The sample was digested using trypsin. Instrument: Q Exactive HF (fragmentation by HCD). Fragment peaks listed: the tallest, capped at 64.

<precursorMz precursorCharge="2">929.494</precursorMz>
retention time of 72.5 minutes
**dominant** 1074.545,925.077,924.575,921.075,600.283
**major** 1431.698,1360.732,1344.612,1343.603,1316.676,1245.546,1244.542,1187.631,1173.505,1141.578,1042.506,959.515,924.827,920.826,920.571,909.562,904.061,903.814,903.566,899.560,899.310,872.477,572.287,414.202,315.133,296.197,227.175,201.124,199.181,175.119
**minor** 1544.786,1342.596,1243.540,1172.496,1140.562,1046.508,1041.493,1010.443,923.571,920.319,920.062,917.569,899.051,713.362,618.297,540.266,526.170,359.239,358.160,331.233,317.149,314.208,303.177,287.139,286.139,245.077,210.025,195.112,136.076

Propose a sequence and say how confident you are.
LSILDEIDSGLDIDALR 0.99

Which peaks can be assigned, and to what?
ion	m/z
y1	175.119
b2	201.124
internal-GLD	286.139
b3-H2O	296.197
b3	314.208
internal-LDE	358.160
y3	359.239
y8	872.477
y9	959.515
y10	1074.545
y11	1187.631
y12	1316.676
y13	1431.698
y14	1544.786